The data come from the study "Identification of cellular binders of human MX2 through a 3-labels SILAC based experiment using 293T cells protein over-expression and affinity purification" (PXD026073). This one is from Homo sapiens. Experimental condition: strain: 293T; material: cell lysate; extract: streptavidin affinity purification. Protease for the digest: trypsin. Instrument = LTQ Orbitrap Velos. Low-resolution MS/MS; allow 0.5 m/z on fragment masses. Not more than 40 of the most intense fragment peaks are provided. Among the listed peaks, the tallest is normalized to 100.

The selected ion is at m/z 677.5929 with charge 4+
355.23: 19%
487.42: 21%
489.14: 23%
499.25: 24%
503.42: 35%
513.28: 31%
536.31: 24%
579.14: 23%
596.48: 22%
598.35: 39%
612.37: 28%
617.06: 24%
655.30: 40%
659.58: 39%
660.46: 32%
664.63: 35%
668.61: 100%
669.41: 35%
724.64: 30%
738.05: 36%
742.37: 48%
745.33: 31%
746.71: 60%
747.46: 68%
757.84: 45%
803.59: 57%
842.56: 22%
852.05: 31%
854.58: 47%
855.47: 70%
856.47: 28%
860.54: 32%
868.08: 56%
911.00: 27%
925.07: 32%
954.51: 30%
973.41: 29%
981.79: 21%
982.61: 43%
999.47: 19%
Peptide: LRHEFH(cam)KWSTIIENNFQEGHK (0.30); else LRHEFHK(cam)WSTIIENNFQEGHK (0.20); else LRH(cam)EFHKWSTIIENNFQEGHK (0.15); else something unlisted (0.35)
Peak labels, taking the likeliest candidate: y5+ at 598.35 | y6+ at 745.33 | y8+ at 973.41 | y8++ at 487.42 | y14++ at 852.05 | b4+ at 536.31 | b7++ at 503.42 | b8++ at 596.48 | b12++ at 803.59 | b13++ at 868.08 | b13+++ at 579.14 | b14++ at 925.07 | b14+++ at 617.06 | b15++ at 981.79 | b20+++ at 854.58 | b11++ or b17+++ at 746.71